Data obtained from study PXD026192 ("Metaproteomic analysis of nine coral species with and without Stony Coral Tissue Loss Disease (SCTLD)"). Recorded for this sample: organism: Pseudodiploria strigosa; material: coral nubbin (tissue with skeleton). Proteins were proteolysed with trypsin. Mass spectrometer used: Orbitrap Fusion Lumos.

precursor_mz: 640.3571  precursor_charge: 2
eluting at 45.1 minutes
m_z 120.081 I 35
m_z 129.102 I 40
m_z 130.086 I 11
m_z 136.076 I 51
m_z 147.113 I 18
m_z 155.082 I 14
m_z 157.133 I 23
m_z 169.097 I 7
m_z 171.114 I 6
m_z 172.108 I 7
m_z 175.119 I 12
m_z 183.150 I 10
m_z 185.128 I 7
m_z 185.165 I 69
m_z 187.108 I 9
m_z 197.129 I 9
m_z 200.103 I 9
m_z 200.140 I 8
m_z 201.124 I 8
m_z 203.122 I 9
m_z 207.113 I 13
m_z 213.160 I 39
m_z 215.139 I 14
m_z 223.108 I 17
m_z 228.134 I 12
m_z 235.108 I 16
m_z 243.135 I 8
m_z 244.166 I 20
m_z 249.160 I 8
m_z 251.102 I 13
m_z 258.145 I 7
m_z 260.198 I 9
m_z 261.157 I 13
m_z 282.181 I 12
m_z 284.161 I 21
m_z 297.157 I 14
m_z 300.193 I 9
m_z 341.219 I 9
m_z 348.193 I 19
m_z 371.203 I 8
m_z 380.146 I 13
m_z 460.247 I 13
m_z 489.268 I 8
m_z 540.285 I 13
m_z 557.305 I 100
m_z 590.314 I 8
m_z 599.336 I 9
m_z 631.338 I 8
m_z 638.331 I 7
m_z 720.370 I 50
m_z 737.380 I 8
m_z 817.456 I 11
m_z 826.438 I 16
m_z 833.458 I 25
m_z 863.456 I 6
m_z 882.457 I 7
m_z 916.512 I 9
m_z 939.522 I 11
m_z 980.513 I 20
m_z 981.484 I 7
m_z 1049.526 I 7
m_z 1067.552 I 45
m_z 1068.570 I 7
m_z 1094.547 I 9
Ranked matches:
* LVSFLYPAQNK: 99%
Precursor mass error: +1.9 ppm
Cleavages seen: 8 of 10
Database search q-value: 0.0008
Residues the ladder does not order: L1-V2, A8-Q9
Marked peaks:
m_z 120.081 I 35 ion imm(F)
m_z 129.102 I 40 ion y1-H2O+
m_z 130.086 I 11 ion y1-NH3+
m_z 136.076 I 51 ion imm(Y)
m_z 147.113 I 18 ion y1+
m_z 155.082 I 14 ion ?
m_z 157.133 I 23 ion ?
m_z 169.097 I 7 ion PA internal
m_z 171.114 I 6 ion ?
m_z 172.108 I 7 ion AQ-CO internal
m_z 175.119 I 12 ion ?
m_z 183.150 I 10 ion ?
m_z 185.128 I 7 ion ?
m_z 185.165 I 69 ion a2+
m_z 187.108 I 9 ion VS internal
m_z 197.129 I 9 ion ?
m_z 200.103 I 9 ion AQ internal
m_z 200.140 I 8 ion ?
m_z 201.124 I 8 ion ?
m_z 203.122 I 9 ion ?
m_z 207.113 I 13 ion SF-CO internal
m_z 213.160 I 39 ion b2+
m_z 215.139 I 14 ion ?
m_z 223.108 I 17 ion ?
m_z 228.134 I 12 ion ?
m_z 235.108 I 16 ion SF internal
m_z 243.135 I 8 ion ?
m_z 244.166 I 20 ion ?
m_z 249.160 I 8 ion ?
m_z 251.102 I 13 ion ?
m_z 258.145 I 7 ion ?
m_z 260.198 I 9 ion ?
m_z 261.157 I 13 ion y2+
m_z 282.181 I 12 ion b3-H2O+
m_z 284.161 I 21 ion ?
m_z 297.157 I 14 ion PAQ internal
m_z 300.193 I 9 ion b3+
m_z 341.219 I 9 ion ?
m_z 348.193 I 19 ion SFL internal
m_z 371.203 I 8 ion y3-H2O+
m_z 380.146 I 13 ion ?
m_z 460.247 I 13 ion y4+
m_z 489.268 I 8 ion ?
m_z 540.285 I 13 ion y5-NH3+
m_z 557.305 I 100 ion y5+
m_z 590.314 I 8 ion ?
m_z 599.336 I 9 ion ?
m_z 631.338 I 8 ion ?
m_z 638.331 I 7 ion ?
m_z 720.370 I 50 ion y6+
m_z 737.380 I 8 ion ?
m_z 817.456 I 11 ion ?
m_z 826.438 I 16 ion ?
m_z 833.458 I 25 ion y7+
m_z 863.456 I 6 ion ?
m_z 882.457 I 7 ion ?
m_z 916.512 I 9 ion ?
m_z 939.522 I 11 ion ?
m_z 980.513 I 20 ion y8+
m_z 981.484 I 7 ion ?
m_z 1049.526 I 7 ion ?
m_z 1067.552 I 45 ion y9+
m_z 1068.570 I 7 ion ?
m_z 1094.547 I 9 ion ?